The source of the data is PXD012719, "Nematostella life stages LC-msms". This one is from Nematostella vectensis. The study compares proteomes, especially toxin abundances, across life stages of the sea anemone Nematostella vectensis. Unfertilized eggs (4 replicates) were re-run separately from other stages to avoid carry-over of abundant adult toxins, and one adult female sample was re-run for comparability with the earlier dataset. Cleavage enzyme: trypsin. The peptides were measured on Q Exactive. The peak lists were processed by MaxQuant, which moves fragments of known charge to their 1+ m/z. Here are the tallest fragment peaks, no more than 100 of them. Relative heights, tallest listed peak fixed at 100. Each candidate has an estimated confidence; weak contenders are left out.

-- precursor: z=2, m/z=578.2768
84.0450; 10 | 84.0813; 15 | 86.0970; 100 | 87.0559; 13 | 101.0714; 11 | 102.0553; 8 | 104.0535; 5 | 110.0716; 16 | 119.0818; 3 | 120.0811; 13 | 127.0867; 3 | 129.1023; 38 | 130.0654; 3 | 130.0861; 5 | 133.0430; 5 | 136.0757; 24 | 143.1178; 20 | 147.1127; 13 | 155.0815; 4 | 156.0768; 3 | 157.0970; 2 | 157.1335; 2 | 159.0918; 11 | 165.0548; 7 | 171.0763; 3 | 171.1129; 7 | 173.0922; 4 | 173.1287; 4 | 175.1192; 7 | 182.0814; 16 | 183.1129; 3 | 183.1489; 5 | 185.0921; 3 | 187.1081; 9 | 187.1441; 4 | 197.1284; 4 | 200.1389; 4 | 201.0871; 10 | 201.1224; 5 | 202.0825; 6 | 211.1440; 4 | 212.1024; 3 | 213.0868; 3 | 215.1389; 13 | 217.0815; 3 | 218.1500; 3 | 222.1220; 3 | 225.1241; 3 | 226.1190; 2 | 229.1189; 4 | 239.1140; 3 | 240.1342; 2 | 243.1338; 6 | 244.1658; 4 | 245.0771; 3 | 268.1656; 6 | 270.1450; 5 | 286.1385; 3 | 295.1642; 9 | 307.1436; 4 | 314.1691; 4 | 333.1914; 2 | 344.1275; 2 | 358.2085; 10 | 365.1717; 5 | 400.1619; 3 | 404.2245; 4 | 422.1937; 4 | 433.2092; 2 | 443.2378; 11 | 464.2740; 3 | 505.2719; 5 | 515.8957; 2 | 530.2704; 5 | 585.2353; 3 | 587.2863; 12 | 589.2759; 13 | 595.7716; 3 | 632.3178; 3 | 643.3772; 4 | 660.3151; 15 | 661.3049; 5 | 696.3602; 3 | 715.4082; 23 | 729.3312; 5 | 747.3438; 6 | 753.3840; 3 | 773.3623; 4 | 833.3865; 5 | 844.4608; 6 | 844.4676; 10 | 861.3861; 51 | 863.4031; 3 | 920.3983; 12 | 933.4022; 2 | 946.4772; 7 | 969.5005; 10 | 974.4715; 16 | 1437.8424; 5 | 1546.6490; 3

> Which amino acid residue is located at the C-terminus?
That is tyrosine (Y).

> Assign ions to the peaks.
| m/z | ion |
|---|---|
| 182.0814 | y1 |
| 295.1642 | y2 |
| 589.2759 | b5 |
| 660.3151 | b6 |
| 747.3438 | b7 |
| 861.3861 | b8 |
| 974.4715 | b9 |
| 400.1619 | b3-NH3 |
| 286.1385 | b5-H2O++ |
| 729.3312 | b7-H2O |
| 365.1717 | b7-H2O++ |
| 422.1937 | b8-H2O++ |
| 632.3178 | a6 |
| 946.4772 | a9 |
| 84.0450 | E-H2O immonium |
| 86.0970 | L/I immonium |
| 87.0559 | N immonium |
| 102.0553 | E immonium |
| 104.0535 | M immonium |
| 136.0757 | Y immonium |

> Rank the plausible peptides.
{"RMETAASNLY": "confident"}